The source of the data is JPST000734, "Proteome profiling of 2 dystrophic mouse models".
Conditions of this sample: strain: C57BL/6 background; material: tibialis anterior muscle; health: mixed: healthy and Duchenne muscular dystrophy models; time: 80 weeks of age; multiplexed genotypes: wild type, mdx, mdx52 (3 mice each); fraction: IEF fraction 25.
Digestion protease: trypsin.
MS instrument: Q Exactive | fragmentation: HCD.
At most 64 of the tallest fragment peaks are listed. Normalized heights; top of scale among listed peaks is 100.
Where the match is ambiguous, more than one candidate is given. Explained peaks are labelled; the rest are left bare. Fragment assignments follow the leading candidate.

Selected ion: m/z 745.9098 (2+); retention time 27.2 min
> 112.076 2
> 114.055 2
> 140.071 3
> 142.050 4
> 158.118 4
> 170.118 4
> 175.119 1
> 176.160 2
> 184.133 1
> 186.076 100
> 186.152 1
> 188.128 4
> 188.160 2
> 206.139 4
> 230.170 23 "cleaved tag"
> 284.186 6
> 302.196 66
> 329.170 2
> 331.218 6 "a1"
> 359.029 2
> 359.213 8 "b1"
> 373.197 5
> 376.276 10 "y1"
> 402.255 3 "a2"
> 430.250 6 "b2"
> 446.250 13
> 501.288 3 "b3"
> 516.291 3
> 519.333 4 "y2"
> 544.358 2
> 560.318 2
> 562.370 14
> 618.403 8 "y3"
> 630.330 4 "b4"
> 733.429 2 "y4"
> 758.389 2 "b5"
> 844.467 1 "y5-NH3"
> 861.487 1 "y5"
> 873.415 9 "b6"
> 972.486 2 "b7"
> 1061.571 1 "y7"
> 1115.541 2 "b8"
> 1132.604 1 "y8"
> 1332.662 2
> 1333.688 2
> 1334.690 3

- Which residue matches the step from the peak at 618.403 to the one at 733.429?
  The spacing comes out at 115.026. That corresponds to aspartate (D), residue mass 115.027.

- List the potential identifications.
  [TMT6plex]-EAAEQDVE[Methyl]K[TMT6plex]
ID confidence: 90%

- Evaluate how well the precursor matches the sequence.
  That is an error of +1.4 ppm, since the calculated m/z is 745.9088.

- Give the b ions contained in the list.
  b1, b2, b3, b4, b5, b6, b7 and b8.